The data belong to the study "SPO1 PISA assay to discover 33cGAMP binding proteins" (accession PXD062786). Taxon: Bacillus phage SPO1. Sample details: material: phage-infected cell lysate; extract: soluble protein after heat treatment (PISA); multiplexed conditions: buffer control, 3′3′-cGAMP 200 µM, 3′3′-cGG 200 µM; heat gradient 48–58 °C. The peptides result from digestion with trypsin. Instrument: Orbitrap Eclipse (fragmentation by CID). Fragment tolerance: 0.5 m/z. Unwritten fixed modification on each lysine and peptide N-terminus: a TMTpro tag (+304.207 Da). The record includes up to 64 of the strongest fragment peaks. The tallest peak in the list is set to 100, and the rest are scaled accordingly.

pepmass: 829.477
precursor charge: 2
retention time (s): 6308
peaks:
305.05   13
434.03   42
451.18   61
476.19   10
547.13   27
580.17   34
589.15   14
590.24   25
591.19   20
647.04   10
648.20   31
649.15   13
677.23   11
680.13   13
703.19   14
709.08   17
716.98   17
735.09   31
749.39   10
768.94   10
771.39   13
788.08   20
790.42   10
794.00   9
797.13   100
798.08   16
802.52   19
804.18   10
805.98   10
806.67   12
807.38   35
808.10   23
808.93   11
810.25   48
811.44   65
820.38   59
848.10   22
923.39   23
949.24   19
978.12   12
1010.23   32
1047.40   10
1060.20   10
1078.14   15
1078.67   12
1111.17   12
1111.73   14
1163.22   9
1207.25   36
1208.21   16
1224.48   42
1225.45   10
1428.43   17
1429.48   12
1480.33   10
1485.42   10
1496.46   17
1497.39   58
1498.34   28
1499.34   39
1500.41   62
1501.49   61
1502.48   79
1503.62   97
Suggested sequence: ELTSLTEEK (99%)
Mods: only the fixed ones; Elemental formula: C60[13C]14H126N12[15N]4O25; Monoisotopic mass: 1656.9431 Da; Share of listed intensity explained: 29%; Bonds covered: 8 of 8; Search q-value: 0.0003; Neutral mass: 1656.939 Da; Order not fixed by the main ion series: none
Labelled peaks:
451.18	y1 +K
580.17	y2 +E
709.08	y3 +E
810.25	y4 +T
923.39	y5 +L
1010.23	y6 +S
1224.48	y8 +LT
434.03	b1 +E
547.13	b2 +L
648.20	b3 +T
735.09	b4 +S
949.24	b6 +LT
820.38	parent-H2O^2
649.15	b3+i
1225.45	y8+i